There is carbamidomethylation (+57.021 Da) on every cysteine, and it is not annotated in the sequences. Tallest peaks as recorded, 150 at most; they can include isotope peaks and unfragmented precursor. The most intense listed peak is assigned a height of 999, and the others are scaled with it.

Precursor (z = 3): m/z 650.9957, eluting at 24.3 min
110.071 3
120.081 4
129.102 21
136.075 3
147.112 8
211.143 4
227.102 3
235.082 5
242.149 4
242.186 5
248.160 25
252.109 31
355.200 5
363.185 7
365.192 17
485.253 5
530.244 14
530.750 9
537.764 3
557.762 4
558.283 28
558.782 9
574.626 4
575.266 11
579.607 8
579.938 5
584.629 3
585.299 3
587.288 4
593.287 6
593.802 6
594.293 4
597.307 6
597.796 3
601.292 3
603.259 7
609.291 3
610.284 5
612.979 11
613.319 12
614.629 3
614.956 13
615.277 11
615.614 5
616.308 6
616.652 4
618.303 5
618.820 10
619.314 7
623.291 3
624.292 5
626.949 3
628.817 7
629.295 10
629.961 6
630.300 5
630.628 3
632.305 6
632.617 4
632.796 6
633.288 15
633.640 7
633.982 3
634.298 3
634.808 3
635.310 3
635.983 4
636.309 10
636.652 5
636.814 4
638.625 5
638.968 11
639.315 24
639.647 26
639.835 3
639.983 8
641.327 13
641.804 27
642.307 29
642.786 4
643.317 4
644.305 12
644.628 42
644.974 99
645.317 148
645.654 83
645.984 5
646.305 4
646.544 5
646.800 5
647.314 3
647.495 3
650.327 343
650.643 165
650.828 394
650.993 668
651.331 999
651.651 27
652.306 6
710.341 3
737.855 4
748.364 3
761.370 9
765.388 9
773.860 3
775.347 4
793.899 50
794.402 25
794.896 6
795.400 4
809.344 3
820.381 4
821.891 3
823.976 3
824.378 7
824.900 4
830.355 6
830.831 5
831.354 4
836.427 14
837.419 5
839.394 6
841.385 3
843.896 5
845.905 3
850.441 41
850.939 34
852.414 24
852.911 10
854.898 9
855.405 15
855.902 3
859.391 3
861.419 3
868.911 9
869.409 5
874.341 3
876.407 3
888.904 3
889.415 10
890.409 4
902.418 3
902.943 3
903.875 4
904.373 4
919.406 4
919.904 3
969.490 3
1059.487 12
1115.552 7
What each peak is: 147.11 is y1 +K; 248.16 is y2 +T; 363.19 is y3 +D; 575.27 is y5 +PD; 761.37 is y7 +SV; 1115.55 is y10 +PEK; 558.28 is y10(2+); 593.80 is y11(2+) +A; 793.90 is y15(2+); 850.44 is y16(2+) +I; 612.98 is y17(3+) +H; 252.11 is b2 +NH; 365.19 is b3 +I; 765.39 is b7; 836.43 is b8 +A; 852.41 is b16(2+); 902.94 is b17(2+) +T; 129.10 is y1-18; 235.08 is b2-17; 748.36 is b7-17; 843.90 is b16-17(2+); 645.32 is prec-17(3+); 650.99 is prec(3+); 227.10 is PE internal; 355.20 is PEK internal; 110.07 is immonium H; 558.78 is y10(2+) isotope; 613.32 is y17(3+) isotope; 645.65 is prec-17(3+) isotope; 645.98 is prec-17(3+) 2nd isotope; 651.33 is prec(3+) isotope; 794.40 is y15(2+) isotope; 850.94 is y16(2+) isotope; 852.91 is b16(2+) isotope
Top hit: NHIGTEIAPEKSVPDDTK - 0.99
Modified residues: none; Chemical formula: C83H135N23O31; Mass error: -2.1 ppm; Intensity explained: 57%; Observed mass: 1949.965 Da

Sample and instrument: Peptide fragmentation: HCD. The peptides are synthetic standards.